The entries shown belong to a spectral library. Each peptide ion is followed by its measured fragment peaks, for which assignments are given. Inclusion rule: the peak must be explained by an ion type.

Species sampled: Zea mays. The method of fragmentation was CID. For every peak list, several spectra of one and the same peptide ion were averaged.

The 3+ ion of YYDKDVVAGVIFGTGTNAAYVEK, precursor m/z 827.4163
375.216 13 y3
506.236 17 b9++
538.279 19 y4
555.769 25 b10++
609.315 15 y5
612.310 10 b11++
620.294 21 y12-H2O++
629.301 16 y12++
680.355 12 y6
784.342 18 b6
794.392 21 y7
883.409 19 b7
895.443 14 y8
952.461 40 y9
954.449 21 b8
1011.465 50 b9
1053.505 20 y10
1092.514 13 b10-H2O
1110.531 100 b10
1223.613 14 b11
1224.620 15 b11 M+1
1239.582 9 y12-H2O
1257.595 29 y12
P(correct): 99%

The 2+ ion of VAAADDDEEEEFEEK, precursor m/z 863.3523
313.181 33 b4
405.192 39 y3
428.207 34 b5
543.232 36 b6
552.258 62 y4
681.298 63 y5
742.771 41 y12++
778.291 100 y13++
787.307 30 b8
810.341 55 y6
854.334 46 precursor-H2O++
939.383 52 y7
1045.384 19 b10
1068.422 49 y8
1183.450 41 y9
1298.474 22 y10
1413.502 38 y11
1414.498 44 y11 M+1
P(correct): 99%

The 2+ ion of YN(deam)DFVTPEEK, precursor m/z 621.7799
276.151 9 y2
394.119 25 b3
405.191 8 y3
502.243 90 y4
513.190 23 a4
541.188 12 b4
585.273 15 y5-H2O
603.288 100 y5
612.259 28 a5
640.254 10 b5
684.339 8 y6-H2O
702.357 56 y6
741.300 9 b6
849.428 57 y7
964.449 29 y8
1079.475 65 y9
P(correct): 99%